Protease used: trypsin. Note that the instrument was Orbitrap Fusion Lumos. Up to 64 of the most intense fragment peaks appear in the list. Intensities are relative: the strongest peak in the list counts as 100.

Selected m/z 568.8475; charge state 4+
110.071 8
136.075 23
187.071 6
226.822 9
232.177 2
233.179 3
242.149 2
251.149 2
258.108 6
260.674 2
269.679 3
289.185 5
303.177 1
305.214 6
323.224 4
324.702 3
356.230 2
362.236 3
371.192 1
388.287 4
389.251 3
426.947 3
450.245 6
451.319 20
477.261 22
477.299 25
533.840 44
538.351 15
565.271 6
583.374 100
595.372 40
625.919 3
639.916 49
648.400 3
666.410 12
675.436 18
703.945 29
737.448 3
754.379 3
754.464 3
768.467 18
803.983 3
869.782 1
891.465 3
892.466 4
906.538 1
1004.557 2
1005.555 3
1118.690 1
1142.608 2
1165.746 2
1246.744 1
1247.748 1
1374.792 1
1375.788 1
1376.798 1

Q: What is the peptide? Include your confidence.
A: [+304.2071]-K[+304.2071]TDLVIAGEAAGSK[+304.2071]
Certainty: firm

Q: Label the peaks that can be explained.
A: [(451.319, "y1"), (538.351, "y2"), (269.679, "y2^2"), (595.372, "y3"), (666.410, "y4"), (737.448, "y5"), (477.299, "b3^2"), (533.840, "b4^2"), (1165.746, "b5"), (583.374, "b5^2"), (639.916, "b6^2"), (675.436, "b7^2"), (703.945, "b8^2"), (768.467, "b9^2"), (803.983, "b10^2"), (260.674, "y2-18^2"), (289.185, "y3-18^2"), (648.400, "y4-18"), (324.702, "y4-18^2"), (187.071, "int GE"), (242.149, "int IAG"), (258.108, "int AGE"), (371.192, "int IAGE"), (305.214, "intact tag")]

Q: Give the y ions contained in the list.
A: y1, y2, y3, y4 and y5.

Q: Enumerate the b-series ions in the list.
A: b3, b4, b5, b6, b7, b8, b9 and b10.

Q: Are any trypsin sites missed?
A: Count: 1. Location: after K1.

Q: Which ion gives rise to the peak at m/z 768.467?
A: Peak at m/z 768.467, assigned b9^2: the first 9 residues (KTDLVIAGE), charge 2+.